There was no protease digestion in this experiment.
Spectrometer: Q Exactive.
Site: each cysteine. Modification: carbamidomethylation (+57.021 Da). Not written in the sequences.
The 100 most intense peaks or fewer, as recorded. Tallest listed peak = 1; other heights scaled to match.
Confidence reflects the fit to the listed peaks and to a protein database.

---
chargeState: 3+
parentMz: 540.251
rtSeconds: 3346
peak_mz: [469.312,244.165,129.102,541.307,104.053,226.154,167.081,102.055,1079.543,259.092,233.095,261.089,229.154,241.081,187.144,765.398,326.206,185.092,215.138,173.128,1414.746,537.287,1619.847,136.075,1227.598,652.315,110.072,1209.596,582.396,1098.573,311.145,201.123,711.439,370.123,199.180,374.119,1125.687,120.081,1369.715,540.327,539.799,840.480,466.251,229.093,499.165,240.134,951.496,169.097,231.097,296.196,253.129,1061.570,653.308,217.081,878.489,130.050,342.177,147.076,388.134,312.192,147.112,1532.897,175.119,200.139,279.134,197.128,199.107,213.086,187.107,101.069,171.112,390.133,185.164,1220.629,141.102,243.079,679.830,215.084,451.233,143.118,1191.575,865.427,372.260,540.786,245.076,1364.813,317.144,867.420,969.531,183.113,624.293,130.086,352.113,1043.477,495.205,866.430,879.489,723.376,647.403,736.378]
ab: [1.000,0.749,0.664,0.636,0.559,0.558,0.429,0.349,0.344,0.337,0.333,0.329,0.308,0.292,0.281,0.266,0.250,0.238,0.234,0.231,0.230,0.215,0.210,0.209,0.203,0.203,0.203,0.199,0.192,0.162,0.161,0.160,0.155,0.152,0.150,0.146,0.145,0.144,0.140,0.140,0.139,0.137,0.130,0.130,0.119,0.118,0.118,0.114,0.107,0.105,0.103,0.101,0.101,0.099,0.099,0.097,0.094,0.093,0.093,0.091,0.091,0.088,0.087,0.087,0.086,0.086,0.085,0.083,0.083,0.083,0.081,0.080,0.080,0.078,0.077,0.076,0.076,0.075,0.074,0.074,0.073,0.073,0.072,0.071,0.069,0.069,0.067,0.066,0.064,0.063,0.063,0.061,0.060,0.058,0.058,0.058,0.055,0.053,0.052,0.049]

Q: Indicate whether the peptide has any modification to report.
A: None.

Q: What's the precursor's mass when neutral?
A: M = (m/z − 1.00728) × 3 = 1617.731 Da.

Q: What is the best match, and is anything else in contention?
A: EMMEEEEEIPKPK - 0.99

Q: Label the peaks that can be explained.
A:
  147.112 y1
  244.165 y2
  372.260 y3
  469.312 y4
  582.396 y5
  711.439 y6
  840.480 y7
  969.531 y8
  1098.573 y9
  1227.598 y10
  679.830 y11²⁺
  261.089 b2
  129.102 y1-H2O
  130.086 y1-NH3
  226.154 y2-H2O
  1209.596 y10-H2O
  243.079 b2-H2O
  374.119 b3-H2O
  102.055 a1
  233.095 a2
  370.123 internal EEE-H2O
  388.134 internal EEE
  390.133 internal MEE
  104.053 M immonium

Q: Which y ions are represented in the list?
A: y1, y2, y3, y4, y5, y6, y7, y8, y9, y10 and y11.